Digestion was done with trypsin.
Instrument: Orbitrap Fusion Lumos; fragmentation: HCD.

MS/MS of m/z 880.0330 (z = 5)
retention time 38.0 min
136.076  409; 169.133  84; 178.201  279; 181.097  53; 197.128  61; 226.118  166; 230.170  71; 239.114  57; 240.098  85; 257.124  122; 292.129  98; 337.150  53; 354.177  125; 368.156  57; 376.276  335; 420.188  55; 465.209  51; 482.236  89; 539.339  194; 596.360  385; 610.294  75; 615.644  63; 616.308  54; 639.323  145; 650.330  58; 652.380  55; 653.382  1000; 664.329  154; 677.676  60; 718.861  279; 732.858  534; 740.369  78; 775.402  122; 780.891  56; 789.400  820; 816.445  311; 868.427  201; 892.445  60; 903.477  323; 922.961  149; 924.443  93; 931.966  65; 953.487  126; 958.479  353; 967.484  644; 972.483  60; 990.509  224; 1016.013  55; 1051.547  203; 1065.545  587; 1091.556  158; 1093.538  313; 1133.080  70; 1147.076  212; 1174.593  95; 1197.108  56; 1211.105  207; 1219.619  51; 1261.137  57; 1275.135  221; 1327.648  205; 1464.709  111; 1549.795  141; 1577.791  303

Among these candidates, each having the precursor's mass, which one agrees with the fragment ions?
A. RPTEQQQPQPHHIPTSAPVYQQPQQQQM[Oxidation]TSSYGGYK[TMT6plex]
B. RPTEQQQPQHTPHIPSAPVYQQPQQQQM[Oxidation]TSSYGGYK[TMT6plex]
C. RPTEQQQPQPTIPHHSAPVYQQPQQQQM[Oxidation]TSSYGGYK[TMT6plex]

Final answer: A, RPTEQQQPQPHHIPTSAPVYQQPQQQQM[Oxidation]TSSYGGYK[TMT6plex]. Looking at matched b and y ions, we get 26 for A, 21 for B and 21 for C.

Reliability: 0.95
Labelled peaks:
- 376.276: y1
- 539.339: y2
- 596.360: y3
- 653.382: y4
- 816.445: y5
- 903.477: y6
- 990.509: y7
- 1091.556: y8
- 924.443: y14++
- 740.369: b6
- 868.427: b7
- 1093.538: b9
- 1327.648: b11
- 664.329: b11++
- 1464.709: b12
- 732.858: b12++
- 1577.791: b13
- 789.400: b13++
- 931.966: b16++
- 967.484: b17++
- 1016.013: b18++
- 677.676: b18+++
- 1065.545: b19++
- 1147.076: b20++
- 1211.105: b21++
- 1275.135: b22++
- 1174.593: y9-CH4SO
- 892.445: y14-CH4SO++
- 780.891: b13-NH3++
- 922.961: b16-H2O++
- 958.479: b17-H2O++
- 1549.795: a13
- 169.133: int(PV-CO)
- 197.128: int(PV)
- 226.118: int(QP)
- 257.124: int(QQ)
- 292.129: int(YQ)
- 354.177: int(QQP)
- 420.188: int(YQQ)
- 482.236: int(QQQP)
- 610.294: int(PQQQQ)
- 616.308: int(PVYQQ)
- 136.076: immonium Y
- 230.170: tag ion